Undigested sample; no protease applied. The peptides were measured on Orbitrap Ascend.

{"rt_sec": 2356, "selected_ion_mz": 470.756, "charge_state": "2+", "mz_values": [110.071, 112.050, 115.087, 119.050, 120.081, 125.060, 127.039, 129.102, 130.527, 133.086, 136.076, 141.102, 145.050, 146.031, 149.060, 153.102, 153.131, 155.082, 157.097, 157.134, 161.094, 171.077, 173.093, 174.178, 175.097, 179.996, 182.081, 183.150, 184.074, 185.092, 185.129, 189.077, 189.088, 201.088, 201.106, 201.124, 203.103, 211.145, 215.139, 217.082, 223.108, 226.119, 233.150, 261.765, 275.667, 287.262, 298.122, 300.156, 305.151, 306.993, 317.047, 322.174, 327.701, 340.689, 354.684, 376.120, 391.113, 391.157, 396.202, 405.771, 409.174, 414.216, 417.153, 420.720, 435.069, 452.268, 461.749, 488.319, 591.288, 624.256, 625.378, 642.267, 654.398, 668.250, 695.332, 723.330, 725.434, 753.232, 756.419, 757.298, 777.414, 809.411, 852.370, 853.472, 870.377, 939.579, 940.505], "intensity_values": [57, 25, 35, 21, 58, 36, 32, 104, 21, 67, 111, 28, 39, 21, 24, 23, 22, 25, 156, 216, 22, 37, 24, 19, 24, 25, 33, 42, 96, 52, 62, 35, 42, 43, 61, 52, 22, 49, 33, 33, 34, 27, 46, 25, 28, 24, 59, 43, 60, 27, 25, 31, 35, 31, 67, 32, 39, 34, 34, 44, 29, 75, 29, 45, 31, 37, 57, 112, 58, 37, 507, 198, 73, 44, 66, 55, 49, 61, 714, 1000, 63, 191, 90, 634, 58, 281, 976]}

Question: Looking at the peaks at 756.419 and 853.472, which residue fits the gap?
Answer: The difference is 97.053, which corresponds to proline (P), residue mass 97.053.

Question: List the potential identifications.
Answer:
* SPMHRVTL [0.99]

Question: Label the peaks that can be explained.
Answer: [(110.07, "imm(H)"), (157.10, "a2"), (185.09, "b2"), (215.14, "y2-H2O"), (233.15, "y2"), (298.12, "b3-H2O"), (305.15, "b5++"), (354.68, "b6++"), (396.20, "b7-H2O++"), (461.75, "p-H2O++"), (488.32, "y4"), (591.29, "b5-H2O"), (625.38, "y5"), (756.42, "y6"), (809.41, "b7"), (853.47, "y7"), (940.51, "p")]